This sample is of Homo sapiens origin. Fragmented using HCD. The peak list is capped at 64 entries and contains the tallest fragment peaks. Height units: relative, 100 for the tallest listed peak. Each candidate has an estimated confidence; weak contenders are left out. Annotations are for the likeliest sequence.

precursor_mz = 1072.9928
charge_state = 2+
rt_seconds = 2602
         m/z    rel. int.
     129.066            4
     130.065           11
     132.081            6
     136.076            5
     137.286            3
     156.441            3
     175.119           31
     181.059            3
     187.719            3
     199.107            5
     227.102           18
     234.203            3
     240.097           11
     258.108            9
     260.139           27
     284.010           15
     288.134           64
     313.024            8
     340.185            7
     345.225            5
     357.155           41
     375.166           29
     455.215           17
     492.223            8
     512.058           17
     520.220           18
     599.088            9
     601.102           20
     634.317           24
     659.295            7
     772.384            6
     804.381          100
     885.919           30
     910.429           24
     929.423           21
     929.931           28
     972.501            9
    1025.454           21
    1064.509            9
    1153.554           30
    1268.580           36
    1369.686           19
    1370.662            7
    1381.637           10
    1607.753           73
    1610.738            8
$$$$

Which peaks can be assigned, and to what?
175.119	y1 +R
634.317	y6
910.429	y8 +FE
1025.454	y9 +D
1153.554	y10 +K
1268.580	y11 +D
1607.753	y14 +PEI
804.381	y14^2+
885.919	y15^2+ +Y
929.423	y16^2+ +S
288.134	b2 +TW
375.166	b3 +S
357.155	b3-18
520.220	b4-18
260.139	a2
199.107	int(PE-28)
227.102	int(PE)
340.185	int(PEI)
455.215	int(PEID)
136.076	imm Y
929.931	y16^2+ isotope

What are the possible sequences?
TWSYPEIDKDFESSGLDR
Certainty: very high